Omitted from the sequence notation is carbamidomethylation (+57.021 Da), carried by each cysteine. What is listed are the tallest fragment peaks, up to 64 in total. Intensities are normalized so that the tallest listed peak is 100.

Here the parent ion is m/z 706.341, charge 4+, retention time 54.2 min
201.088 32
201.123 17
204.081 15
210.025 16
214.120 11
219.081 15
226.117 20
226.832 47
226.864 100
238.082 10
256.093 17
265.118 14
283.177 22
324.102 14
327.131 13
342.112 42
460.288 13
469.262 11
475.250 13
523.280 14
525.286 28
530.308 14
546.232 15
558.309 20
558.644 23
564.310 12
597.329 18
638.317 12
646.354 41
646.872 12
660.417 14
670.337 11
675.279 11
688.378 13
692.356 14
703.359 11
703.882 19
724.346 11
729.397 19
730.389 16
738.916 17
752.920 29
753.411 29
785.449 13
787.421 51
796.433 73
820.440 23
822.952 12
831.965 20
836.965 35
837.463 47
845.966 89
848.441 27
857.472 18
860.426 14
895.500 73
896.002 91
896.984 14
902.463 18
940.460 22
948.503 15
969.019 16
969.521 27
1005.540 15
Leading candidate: SIDRLSGKPTHVNVSVVM[Oxidation]AEADGTCY (strong, 90%)
PTMs: oxidation on M18
Calculated mass: 2821.3375 Da
Matched intensity: 47%
Cleavages seen: 11 of 25
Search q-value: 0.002
Stretches of unproven order: S1-I2, D3-G7, P9-V12, A19-T24, C25-Y26
Assignments: y2 342.112, b2 201.123, b7 729.397, b8 857.472, b12^2+ 646.354, b13^3+ 469.262, b14^2+ 752.920, b15^2+ 796.433, b16^2+ 845.966, b16^3+ 564.310, b17^2+ 895.500, b17^3+ 597.329, b18^2+ 969.019, y2-H2O 324.102, b15-H2O^2+ 787.421, b16-H2O^2+ 836.965, b16-NH3^2+ 837.463, internal GKP 283.177, b17^2+ M+1 896.002, b18^2+ M+1 969.521

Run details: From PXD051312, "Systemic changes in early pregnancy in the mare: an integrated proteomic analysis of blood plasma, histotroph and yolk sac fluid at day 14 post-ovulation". Source organism: Equus caballus. Experimental condition: health: non-pregnant; time: day 14 post-ovulation. The digest was prepared with trypsin. MS2 fragmentation method: HCD.